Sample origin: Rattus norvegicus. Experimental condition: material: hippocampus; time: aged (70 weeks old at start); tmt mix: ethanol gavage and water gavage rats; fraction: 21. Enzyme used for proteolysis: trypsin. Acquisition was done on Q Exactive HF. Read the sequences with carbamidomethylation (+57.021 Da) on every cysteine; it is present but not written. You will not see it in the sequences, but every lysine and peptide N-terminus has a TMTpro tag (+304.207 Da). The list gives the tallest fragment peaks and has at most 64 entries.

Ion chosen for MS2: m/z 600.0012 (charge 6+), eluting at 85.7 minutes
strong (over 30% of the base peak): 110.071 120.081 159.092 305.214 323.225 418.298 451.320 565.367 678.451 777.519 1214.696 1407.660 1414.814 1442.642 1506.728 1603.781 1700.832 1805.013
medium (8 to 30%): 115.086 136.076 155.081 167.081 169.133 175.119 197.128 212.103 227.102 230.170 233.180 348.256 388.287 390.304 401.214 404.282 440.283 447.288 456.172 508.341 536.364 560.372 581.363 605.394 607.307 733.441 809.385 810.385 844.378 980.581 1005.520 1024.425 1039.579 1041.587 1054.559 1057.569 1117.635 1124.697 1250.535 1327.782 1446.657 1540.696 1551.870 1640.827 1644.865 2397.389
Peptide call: IFLVLGTPNEDTWPGVHSLPHFKPER
Probability correct: 0.99
Other contenders: none
Modified residues: only the fixed ones; Molecular formula: C156[13C]14H258N38[15N]4O43; Mass error: -0.2 ppm; Cleavages seen: 13 of 25; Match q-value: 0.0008; Neutral mass: 3593.964 Da; Residues whose order the peaks leave open: L5-W13, P14-V16, F22-K23, P24-E25
Assignments: 110.071 is Imm-H, 120.081 is Imm-F, 1214.696 is y7, 678.451 is b3, 565.367 is b2, 159.092 is Imm-W, 1805.013 is y13, 418.298 is b1, 777.519 is b4, 305.214 is whole tag, 1414.814 is y9, 1551.870 is y10, 390.304 is a1, 175.119 is y1, 212.103 is int PN, 155.081 is int PG, 227.102 is int PE, 1327.782 is y8, 1117.635 is y6, 980.581 is y5, 401.214 is y3, 456.172 is int PNED